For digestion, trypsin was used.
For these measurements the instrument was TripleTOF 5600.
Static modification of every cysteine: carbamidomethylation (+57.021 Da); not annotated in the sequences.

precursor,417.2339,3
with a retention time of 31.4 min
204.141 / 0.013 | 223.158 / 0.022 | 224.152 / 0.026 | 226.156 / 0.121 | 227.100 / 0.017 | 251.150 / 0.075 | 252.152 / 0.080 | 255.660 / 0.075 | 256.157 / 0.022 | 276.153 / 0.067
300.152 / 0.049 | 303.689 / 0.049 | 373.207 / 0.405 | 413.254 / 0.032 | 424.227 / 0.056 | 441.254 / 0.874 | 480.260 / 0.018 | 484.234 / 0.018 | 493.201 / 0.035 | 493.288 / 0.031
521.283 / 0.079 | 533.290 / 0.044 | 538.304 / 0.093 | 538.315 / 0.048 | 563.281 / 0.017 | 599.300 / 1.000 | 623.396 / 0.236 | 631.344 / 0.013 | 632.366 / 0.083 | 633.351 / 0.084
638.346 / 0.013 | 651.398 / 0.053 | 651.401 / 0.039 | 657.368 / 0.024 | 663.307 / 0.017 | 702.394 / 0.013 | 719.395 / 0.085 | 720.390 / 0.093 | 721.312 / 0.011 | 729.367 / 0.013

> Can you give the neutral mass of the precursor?
1248.680 Da, i.e. (m/z − 1.00728) × 3.

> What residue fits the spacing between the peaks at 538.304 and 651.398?
A gap of 113.094 fits leucine or isoleucine (L/I), residue mass 113.084.

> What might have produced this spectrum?
LRGNPIPEPKE
Chance of being right: 0.99

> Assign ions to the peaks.
internal PE	227.100
y(2)	276.153
y(5)^2	300.152
y(3)	373.207
b(4)-NH3	424.227
b(4)	441.254
y(4)-H2O	484.234
b(5)-NH3	521.283
b(5)	538.304
y(5)	599.300
a(6)	623.396
b(6)	651.398

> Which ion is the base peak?
The m/z 599.300 peak is y(5), meaning the last 5 residues (PEPKE), charge 1+.

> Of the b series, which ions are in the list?
b4, b5 and b6.